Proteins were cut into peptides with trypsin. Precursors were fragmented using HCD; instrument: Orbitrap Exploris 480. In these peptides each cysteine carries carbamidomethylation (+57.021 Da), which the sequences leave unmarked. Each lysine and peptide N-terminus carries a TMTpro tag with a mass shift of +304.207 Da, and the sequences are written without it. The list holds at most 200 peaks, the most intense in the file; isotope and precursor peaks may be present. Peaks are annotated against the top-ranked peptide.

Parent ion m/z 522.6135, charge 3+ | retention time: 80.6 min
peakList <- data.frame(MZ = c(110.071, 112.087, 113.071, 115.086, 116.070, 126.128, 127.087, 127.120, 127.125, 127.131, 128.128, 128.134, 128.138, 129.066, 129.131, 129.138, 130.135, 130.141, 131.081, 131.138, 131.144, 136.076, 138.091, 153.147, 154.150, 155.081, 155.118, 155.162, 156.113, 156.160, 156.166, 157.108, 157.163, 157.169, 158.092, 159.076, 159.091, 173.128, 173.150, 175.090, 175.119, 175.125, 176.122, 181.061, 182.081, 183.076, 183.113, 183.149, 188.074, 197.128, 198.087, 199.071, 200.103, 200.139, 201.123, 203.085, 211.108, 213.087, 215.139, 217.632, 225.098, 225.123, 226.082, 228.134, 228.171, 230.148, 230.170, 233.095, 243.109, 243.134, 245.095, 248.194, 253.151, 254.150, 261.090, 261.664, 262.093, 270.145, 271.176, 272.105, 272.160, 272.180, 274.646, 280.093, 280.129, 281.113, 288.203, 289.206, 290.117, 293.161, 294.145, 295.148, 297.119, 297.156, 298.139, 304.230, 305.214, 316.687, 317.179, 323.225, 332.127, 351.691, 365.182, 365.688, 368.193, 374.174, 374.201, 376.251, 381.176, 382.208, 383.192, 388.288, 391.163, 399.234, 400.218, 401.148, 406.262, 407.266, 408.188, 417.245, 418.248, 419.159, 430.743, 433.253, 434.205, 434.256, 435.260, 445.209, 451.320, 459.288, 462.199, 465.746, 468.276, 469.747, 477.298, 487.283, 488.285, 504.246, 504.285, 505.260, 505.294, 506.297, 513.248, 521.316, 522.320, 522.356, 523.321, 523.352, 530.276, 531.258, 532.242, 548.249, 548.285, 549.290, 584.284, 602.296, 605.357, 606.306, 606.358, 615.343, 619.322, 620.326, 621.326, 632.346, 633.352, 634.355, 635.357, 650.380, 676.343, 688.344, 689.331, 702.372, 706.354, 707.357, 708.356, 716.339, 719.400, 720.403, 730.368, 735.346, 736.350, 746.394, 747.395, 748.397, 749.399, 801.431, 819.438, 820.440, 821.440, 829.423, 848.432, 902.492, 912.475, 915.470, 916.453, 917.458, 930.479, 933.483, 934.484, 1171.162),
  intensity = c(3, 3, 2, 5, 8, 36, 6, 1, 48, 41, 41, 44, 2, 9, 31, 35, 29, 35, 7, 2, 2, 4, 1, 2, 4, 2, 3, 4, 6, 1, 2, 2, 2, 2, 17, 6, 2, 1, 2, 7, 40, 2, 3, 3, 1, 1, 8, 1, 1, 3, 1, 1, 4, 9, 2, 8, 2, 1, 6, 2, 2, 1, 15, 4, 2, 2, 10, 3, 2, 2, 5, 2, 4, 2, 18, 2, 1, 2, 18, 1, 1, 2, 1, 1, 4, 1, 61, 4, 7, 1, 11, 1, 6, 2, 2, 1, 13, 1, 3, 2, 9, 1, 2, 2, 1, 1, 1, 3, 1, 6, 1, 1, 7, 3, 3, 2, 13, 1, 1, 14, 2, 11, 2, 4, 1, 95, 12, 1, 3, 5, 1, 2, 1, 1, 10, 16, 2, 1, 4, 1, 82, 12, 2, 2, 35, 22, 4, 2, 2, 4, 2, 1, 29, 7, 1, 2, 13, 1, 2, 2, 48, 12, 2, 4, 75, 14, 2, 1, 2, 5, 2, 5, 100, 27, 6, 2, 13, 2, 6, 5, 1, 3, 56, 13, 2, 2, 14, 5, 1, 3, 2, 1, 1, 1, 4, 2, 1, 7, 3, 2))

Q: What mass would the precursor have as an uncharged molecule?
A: 1564.819 Da, the result of (m/z minus 1.00728) times 3.

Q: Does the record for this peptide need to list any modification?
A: No, nothing to report.

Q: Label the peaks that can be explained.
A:
175.119 → y1
288.203 → y2
417.245 → y3
548.285 → y4
274.646 → y4^2+
619.322 → y5
706.354 → y6
819.438 → y7
933.483 → y8
434.256 → b1
505.294 → b2
633.352 → b3
747.395 → b4
157.108 → y1-18
158.092 → y1-17
271.176 → y2-17
399.234 → y3-18
400.218 → y3-17
530.276 → y4-18
531.258 → y4-17
602.296 → y5-17
688.344 → y6-18
689.331 → y6-17
801.431 → y7-18
915.470 → y8-18
916.453 → y8-17
487.283 → b2-18
615.343 → b3-18
730.368 → b4-17
930.479 → b6-17
406.262 → a1
477.298 → a2
605.357 → a3
719.400 → a4
131.081 → internal SA-28
159.076 → internal SA
173.128 → internal LS-28
175.090 → internal AM-28
183.113 → internal LS-18
200.103 → internal AQ
200.139 → internal NL-28
201.123 → internal LS
203.085 → internal AM
215.139 → internal EI-28
225.123 → internal EI-18
228.134 → internal NL
233.095 → internal ME-28
243.109 → internal QN
243.134 → internal EI
254.150 → internal LSA-18
261.090 → internal ME
272.105 → internal SAM-18
272.160 → internal LSA
290.117 → internal SAM
332.127 → internal AME
374.174 → internal MEI
419.159 → internal SAME
445.209 → internal AMEI
112.087 → R-17 immonium
305.214 → whole tag
126.128 → reporter
127.120 → reporter
127.125 → reporter
127.131 → reporter
128.128 → reporter
128.134 → reporter
128.138 → reporter
129.131 → reporter
129.138 → reporter
130.135 → reporter
130.141 → reporter
131.138 → reporter
131.144 → reporter
176.122 → y1 iso1
262.093 → internal ME iso1
272.180 → y2-17 iso1
289.206 → y2 iso1
407.266 → a1 iso1
418.248 → y3 iso1
435.260 → b1 iso1
488.285 → b2-18 iso1
506.297 → b2 iso1
549.290 → y4 iso1
606.358 → a3 iso1
620.326 → y5 iso1
621.326 → y5 iso2
634.355 → b3 iso1
635.357 → b3 iso2
707.357 → y6 iso1
708.356 → y6 iso2
720.403 → a4 iso1
748.397 → b4 iso1
749.399 → b4 iso2
820.440 → y7 iso1
821.440 → y7 iso2
917.458 → y8-17 iso1
934.484 → y8 iso1

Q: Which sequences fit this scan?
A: EAQNLSAMEIR
ID confidence: 99%

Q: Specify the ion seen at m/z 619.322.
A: The ion observed at m/z 619.322 is y5. It represents the last 5 residues (AMEIR), charge 1+.

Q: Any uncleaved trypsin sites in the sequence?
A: It has none.

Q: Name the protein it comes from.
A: Isoleucine--tRNA ligase, mitochondrial (IARS2, Q9NSE4), residues 171 to 181.

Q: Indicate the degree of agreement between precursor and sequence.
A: The theoretical value, m/z 522.6141, yields a relative error of -1.1 ppm.